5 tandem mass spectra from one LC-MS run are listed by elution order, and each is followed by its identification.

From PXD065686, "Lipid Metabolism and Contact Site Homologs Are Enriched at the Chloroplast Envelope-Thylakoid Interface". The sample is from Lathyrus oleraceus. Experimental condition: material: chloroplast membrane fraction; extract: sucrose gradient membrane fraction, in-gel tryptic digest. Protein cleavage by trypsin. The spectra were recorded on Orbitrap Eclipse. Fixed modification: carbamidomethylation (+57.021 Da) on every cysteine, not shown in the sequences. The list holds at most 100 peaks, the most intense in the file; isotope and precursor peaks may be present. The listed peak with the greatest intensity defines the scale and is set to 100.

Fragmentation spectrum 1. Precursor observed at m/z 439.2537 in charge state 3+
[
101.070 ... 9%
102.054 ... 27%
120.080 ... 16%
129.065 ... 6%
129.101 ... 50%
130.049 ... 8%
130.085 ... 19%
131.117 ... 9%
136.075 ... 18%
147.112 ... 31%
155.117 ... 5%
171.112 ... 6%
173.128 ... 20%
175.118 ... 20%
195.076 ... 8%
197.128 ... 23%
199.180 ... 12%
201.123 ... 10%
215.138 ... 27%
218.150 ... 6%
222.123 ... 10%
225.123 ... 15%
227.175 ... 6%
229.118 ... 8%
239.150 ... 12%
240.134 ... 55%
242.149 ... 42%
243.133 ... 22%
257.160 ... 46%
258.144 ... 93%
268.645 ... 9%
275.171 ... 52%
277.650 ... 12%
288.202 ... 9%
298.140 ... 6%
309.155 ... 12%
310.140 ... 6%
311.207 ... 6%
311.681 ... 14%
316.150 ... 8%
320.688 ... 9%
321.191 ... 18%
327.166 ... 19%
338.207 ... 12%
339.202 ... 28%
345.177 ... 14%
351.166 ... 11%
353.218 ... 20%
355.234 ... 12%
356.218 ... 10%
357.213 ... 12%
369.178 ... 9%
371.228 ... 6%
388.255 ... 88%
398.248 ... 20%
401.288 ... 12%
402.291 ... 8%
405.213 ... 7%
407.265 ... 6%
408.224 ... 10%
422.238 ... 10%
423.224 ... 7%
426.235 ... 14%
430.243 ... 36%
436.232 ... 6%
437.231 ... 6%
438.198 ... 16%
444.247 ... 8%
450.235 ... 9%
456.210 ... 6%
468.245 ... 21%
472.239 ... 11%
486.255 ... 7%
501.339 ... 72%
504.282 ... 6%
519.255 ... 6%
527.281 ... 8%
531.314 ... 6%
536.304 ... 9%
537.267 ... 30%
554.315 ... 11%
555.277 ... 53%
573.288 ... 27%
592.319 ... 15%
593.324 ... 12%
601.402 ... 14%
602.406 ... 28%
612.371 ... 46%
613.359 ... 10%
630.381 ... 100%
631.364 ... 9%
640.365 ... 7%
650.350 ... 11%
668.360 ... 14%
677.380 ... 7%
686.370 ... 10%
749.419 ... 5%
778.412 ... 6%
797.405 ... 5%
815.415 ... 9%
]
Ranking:
1. EKVESIEILQK (0.99)
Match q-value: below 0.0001; Source protein: MAR-binding filament-like protein 1-1 (KIW84_074473, A0A9D4ZZZ5); Position in protein: 355-365
Peaks accounted for:
m/z 101.070: Imm-Q
m/z 102.054: a1
m/z 129.101: y1-18
m/z 130.085: y1-17
m/z 147.112: y1
m/z 173.128: internal SI-28
m/z 199.180: internal IL-28
m/z 201.123: internal SI
m/z 215.138: internal IE-28
m/z 225.123: internal IE-18
m/z 227.175: internal IL
m/z 229.118: internal VE
m/z 240.134: b2-18
m/z 242.149: internal LQ
m/z 243.133: internal IE
m/z 257.160: y2-18
m/z 258.144: b2
m/z 275.171: y2
m/z 298.140: internal VES-18
m/z 316.150: internal VES
m/z 338.207: internal IEI-18
m/z 339.202: b3-18
m/z 355.234: internal ILQ
m/z 356.218: internal IEI
m/z 357.213: b3
m/z 371.228: y3-17
m/z 388.255: y3
m/z 444.247: internal KVES
m/z 468.245: b4-18
m/z 486.255: b4
m/z 501.339: y4
m/z 555.277: b5-18
m/z 573.288: b5
m/z 612.371: y5-18
m/z 613.359: y5-17
m/z 630.381: y5
m/z 668.360: b6-18
m/z 686.370: b6
m/z 797.405: b7-18
m/z 815.415: b7

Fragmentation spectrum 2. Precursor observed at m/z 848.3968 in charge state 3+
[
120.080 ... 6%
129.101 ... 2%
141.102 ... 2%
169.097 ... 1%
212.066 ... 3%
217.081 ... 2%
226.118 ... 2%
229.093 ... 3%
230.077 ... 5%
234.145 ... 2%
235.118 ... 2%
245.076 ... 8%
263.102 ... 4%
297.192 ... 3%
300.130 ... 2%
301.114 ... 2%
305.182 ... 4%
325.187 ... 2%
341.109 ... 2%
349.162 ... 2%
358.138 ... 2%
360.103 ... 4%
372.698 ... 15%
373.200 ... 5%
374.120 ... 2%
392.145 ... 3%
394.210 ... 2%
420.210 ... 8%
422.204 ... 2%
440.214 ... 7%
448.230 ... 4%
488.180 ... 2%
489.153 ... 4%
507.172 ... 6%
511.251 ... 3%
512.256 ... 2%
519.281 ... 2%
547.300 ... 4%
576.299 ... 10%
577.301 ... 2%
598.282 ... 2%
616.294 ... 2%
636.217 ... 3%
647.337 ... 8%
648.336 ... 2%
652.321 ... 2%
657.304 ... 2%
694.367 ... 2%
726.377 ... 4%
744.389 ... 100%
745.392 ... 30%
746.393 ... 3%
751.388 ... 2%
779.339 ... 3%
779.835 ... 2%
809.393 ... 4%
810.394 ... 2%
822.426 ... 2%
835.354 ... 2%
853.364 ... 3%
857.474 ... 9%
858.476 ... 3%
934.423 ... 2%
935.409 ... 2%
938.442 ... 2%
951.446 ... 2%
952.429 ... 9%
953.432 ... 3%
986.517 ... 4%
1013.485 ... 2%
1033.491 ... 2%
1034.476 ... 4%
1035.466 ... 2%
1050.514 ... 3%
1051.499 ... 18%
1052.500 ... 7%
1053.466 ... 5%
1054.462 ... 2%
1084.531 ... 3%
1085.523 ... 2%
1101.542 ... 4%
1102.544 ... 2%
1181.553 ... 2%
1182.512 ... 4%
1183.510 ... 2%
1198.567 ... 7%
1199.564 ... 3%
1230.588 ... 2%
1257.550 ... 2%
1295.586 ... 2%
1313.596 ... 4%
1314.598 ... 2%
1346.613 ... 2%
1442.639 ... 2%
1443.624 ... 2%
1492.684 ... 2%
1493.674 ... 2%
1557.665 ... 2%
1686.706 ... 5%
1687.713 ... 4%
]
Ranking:
1. NNAGFPHNVVFDEDEIPAGVDASK picked at isotope +1 (0.90)
Peaks accounted for:
m/z 120.080: Imm-F
m/z 129.101: y1-18
m/z 141.102: internal PA-28
m/z 169.097: internal PA
m/z 212.066: b2-17
m/z 217.081: internal DE-28
m/z 226.118: internal PAG
m/z 229.093: b2
m/z 234.145: y2
m/z 235.118: internal PH
m/z 245.076: internal DE
m/z 263.102: internal FD
m/z 300.130: b3
m/z 305.182: y3
m/z 325.187: internal PAGV
m/z 349.162: internal PHN
m/z 360.103: internal DED
m/z 372.698: y8(2+)
m/z 373.200: y8(2+) 13C
m/z 374.120: internal EDE
m/z 392.145: internal FDE
m/z 420.210: y4
m/z 440.214: internal PAGVD
m/z 448.230: internal PHNV
m/z 507.172: internal FDED
m/z 511.251: internal PAGVDA
m/z 512.256: internal PAGVDA 13C
m/z 519.281: y5
m/z 547.300: internal PHNVV
m/z 576.299: y6
m/z 577.301: y6 13C
m/z 647.337: y7
m/z 648.336: y7 13C
m/z 694.367: internal PHNVVF
m/z 726.377: y8-18
m/z 744.389: y8
m/z 745.392: y8 13C
m/z 746.393: y8 13C2
m/z 835.354: b8-17
m/z 857.474: y9
m/z 858.476: y9 13C
m/z 934.423: b9-17
m/z 951.446: b9
m/z 986.517: y10
m/z 1033.491: b10-17
m/z 1050.514: b10
m/z 1101.542: y11
m/z 1102.544: y11 13C
m/z 1230.588: y12
m/z 1295.586: b12-17
m/z 1492.684: y14

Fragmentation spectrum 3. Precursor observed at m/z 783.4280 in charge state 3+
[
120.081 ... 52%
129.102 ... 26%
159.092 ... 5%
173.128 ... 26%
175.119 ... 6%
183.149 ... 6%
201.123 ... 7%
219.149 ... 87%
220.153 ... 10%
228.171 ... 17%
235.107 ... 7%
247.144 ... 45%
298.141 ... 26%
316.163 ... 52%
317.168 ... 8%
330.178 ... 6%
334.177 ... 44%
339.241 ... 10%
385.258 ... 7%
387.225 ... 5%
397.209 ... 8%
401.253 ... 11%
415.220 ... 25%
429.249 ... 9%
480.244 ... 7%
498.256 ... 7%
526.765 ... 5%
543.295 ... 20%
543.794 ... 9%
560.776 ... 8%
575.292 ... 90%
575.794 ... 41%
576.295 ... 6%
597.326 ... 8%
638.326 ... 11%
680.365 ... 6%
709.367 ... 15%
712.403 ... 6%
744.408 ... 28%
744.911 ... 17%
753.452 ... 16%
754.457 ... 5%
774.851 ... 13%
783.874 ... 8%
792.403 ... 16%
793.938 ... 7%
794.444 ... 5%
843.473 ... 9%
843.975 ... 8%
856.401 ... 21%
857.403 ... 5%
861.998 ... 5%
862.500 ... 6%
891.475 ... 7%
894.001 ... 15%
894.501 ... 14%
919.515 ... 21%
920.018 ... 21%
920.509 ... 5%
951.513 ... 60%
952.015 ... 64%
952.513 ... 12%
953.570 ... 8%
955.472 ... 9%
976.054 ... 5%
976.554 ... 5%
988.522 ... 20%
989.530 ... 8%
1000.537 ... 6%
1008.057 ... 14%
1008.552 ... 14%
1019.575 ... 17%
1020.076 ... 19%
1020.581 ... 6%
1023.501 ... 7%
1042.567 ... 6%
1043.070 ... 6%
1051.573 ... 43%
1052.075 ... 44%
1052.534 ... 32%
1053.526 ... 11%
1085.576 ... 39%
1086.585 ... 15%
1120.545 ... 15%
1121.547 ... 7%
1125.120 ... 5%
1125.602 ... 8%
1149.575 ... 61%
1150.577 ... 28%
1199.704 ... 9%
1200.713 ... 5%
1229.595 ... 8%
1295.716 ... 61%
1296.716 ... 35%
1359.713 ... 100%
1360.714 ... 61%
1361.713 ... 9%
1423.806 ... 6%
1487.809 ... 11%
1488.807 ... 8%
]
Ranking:
1. VFSIDTVVKPLPPVM[Oxidation]AYNVSR (0.99)
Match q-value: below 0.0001; Source protein: Uncharacterized protein (KIW84_076220, A0A9D4VXI3); Position in protein: 78-98
Peaks accounted for:
m/z 120.081: Imm-F
m/z 173.128: internal SI-28
m/z 175.119: y1
m/z 201.123: internal SI
m/z 219.149: a2
m/z 220.153: a2 13C
m/z 228.171: internal VK
m/z 235.107: internal FS
m/z 247.144: b2
m/z 316.163: b3-18
m/z 317.168: b3-18 13C
m/z 334.177: b3
m/z 339.241: internal KPL
m/z 415.220: internal DTVV
m/z 429.249: b4-18
m/z 526.765: y9(2+)
m/z 543.295: y10-64(2+)
m/z 543.794: y10-64(2+) 13C
m/z 575.292: y10(2+)
m/z 575.794: y10(2+) 13C
m/z 576.295: y10(2+) 13C2
m/z 638.326: y5
m/z 680.365: y12(2+)
m/z 709.367: y6
m/z 744.408: y13(2+)
m/z 744.911: y13(2+) 13C
m/z 792.403: y7-64
m/z 793.938: y14(2+)
m/z 794.444: y14(2+) 13C
m/z 843.473: y15(2+)
m/z 843.975: y15(2+) 13C
m/z 856.401: y7
m/z 857.403: y7 13C
m/z 861.998: y16-64(2+)
m/z 862.500: y16-64(2+) 13C
m/z 891.475: y8-64
m/z 894.001: y16(2+)
m/z 894.501: y16(2+) 13C
m/z 919.515: y17-64(2+)
m/z 920.018: y17-64(2+) 13C
m/z 951.513: y17(2+)
m/z 952.015: y17(2+) 13C
m/z 952.513: y17(2+) 13C2
m/z 955.472: y8
m/z 976.054: y18-64(2+)
m/z 976.554: y18-64(2+) 13C
m/z 988.522: y9-64
m/z 989.530: y9-64 13C
m/z 1008.057: y18(2+)
m/z 1008.552: y18(2+) 13C
m/z 1019.575: y19-64(2+)
m/z 1020.076: y19-64(2+) 13C
m/z 1020.581: y19-64(2+) 13C2
m/z 1042.567: y19-18(2+)
m/z 1043.070: y19-18(2+) 13C
m/z 1051.573: y19(2+)
m/z 1052.075: y19(2+) 13C
m/z 1085.576: y10-64
m/z 1086.585: y10-64 13C
m/z 1149.575: y10
m/z 1150.577: y10 13C
m/z 1199.704: b11
m/z 1200.713: b11 13C
m/z 1295.716: y12-64
m/z 1296.716: y12-64 13C
m/z 1359.713: y12
m/z 1360.714: y12 13C
m/z 1361.713: y12 13C2
m/z 1423.806: y13-64
m/z 1487.809: y13
m/z 1488.807: y13 13C

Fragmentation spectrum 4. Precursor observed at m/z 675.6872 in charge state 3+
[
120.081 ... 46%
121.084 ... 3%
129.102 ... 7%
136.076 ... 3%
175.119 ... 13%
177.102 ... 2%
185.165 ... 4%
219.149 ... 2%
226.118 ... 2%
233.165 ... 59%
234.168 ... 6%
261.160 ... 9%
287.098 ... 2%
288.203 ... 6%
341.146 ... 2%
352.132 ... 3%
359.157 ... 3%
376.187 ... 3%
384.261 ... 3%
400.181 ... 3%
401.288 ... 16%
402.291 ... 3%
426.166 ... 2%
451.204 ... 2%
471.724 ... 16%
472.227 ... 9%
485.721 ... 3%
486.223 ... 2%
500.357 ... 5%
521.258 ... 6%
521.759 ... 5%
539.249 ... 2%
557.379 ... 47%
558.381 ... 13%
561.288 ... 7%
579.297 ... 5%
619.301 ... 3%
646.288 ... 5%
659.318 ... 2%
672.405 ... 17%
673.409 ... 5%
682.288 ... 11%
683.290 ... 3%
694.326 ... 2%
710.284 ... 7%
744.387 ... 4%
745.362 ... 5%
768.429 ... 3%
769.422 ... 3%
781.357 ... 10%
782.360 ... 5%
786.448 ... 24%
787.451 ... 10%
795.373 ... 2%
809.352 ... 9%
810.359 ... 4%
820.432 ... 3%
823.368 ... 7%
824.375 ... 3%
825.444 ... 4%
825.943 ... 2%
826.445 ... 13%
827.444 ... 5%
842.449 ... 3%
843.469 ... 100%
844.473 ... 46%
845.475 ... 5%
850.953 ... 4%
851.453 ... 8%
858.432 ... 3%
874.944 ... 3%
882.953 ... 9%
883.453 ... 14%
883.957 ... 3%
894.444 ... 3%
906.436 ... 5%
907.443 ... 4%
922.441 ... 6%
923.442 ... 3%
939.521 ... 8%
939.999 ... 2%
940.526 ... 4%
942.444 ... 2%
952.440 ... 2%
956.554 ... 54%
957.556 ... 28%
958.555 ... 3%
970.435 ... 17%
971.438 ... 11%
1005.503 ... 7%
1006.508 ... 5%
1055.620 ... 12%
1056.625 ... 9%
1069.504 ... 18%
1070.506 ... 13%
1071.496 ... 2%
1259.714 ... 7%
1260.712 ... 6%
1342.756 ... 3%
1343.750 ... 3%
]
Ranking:
1. FIDDKM[Oxidation]GFVLGNDGVLLR (0.99)
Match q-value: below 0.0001; Source protein: Photosynthesis system II assembly factor Ycf48/Hcf136-like domain-containing protein (KIW84_074030, A0A9D4ZY36); Position in protein: 374-391
Peaks accounted for:
m/z 120.081: Imm-F
m/z 121.084: Imm-F 13C
m/z 175.119: y1
m/z 233.165: a2
m/z 234.168: a2 13C
m/z 261.160: b2
m/z 287.098: internal GND
m/z 288.203: y2
m/z 352.132: internal M[Oxidation]GF
m/z 359.157: internal DDK
m/z 376.187: b3
m/z 384.261: y3-17
m/z 400.181: internal LGND
m/z 401.288: y3
m/z 402.291: y3 13C
m/z 451.204: internal M[Oxidation]GFV
m/z 485.721: b8(2+)
m/z 486.223: b8(2+) 13C
m/z 500.357: y4
m/z 557.379: y5
m/z 558.381: y5 13C
m/z 672.405: y6
m/z 673.409: y6 13C
m/z 769.422: y7-17
m/z 786.448: y7
m/z 787.451: y7 13C
m/z 795.373: a7
m/z 823.368: b7
m/z 824.375: b7 13C
m/z 825.444: y15(2+)
m/z 825.943: y15(2+) 13C
m/z 826.445: y8-17
m/z 827.444: y8-17 13C
m/z 843.469: y8
m/z 844.473: y8 13C
m/z 845.475: y8 13C2
m/z 850.953: y16-64(2+)
m/z 851.453: y16-64(2+) 13C
m/z 882.953: y16(2+)
m/z 883.453: y16(2+) 13C
m/z 883.957: y16(2+) 13C2
m/z 906.436: b8-64
m/z 907.443: b8-64 13C
m/z 939.521: y9-17
m/z 940.526: y9-17 13C
m/z 942.444: a8
m/z 956.554: y9
m/z 957.556: y9 13C
m/z 958.555: y9 13C2
m/z 970.435: b8
m/z 971.438: b8 13C
m/z 1005.503: b9-64
m/z 1006.508: b9-64 13C
m/z 1055.620: y10
m/z 1056.625: y10 13C
m/z 1069.504: b9
m/z 1070.506: b9 13C
m/z 1259.714: y12
m/z 1260.712: y12 13C
m/z 1342.756: y13-64
m/z 1343.750: y13-64 13C

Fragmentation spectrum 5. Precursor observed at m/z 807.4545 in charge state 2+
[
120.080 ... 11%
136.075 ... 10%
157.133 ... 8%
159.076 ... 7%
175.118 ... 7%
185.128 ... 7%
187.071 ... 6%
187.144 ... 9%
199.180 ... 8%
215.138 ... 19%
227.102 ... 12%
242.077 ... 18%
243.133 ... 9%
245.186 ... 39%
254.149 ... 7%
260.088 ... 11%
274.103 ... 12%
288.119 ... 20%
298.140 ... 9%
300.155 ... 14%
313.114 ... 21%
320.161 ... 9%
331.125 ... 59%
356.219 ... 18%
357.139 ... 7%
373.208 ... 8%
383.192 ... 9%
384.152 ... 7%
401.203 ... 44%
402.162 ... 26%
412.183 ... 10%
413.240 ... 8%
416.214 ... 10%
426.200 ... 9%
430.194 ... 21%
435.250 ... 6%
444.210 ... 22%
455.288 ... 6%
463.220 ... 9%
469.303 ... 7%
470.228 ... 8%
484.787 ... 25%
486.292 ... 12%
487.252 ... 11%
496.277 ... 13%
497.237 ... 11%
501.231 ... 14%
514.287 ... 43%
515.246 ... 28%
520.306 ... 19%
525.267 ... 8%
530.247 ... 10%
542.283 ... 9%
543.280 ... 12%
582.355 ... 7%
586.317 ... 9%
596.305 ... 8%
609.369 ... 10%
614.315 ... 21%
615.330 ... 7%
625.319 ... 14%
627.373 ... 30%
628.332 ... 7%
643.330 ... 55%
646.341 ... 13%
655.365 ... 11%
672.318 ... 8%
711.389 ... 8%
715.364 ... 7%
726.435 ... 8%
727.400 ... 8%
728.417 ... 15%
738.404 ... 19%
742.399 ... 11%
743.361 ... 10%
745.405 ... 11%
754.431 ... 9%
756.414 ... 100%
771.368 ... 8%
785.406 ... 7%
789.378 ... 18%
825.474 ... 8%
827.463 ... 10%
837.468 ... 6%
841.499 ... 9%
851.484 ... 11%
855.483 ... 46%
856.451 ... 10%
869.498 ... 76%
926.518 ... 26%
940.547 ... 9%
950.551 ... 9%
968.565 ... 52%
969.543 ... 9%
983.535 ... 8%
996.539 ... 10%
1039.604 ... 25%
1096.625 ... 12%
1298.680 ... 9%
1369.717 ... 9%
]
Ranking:
1. ITGEILEIVAGSDALI (0.99)
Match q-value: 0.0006; Source protein: F-ATPase gamma subunit (KIW84_014895, A0A9D5BP16); Position in protein: 359-374
Peaks accounted for:
m/z 187.144: a2
m/z 215.138: b2
m/z 242.077: internal GSD-18
m/z 245.186: y2
m/z 254.149: b3-18
m/z 260.088: internal GSD
m/z 274.103: internal SDA
m/z 288.119: internal TGE
m/z 300.155: internal GEI
m/z 331.125: internal AGSD
m/z 356.219: internal EIL
m/z 373.208: a4
m/z 383.192: b4-18
m/z 401.203: b4
m/z 413.240: y4-18
m/z 455.288: internal LEIV
m/z 469.303: internal ILEI
m/z 486.292: a5
m/z 496.277: b5-18
m/z 514.287: b5
m/z 627.373: b6
m/z 628.332: y7-18
m/z 646.341: y7
m/z 727.400: y8-18
m/z 728.417: a7
m/z 738.404: b7-18
m/z 745.405: y8
m/z 756.414: b7
m/z 841.499: a8
m/z 851.484: b8-18
m/z 869.498: b8
m/z 950.551: b9-18
m/z 968.565: b9
m/z 1039.604: b10
m/z 1096.625: b11
m/z 1298.680: b13
m/z 1369.717: b14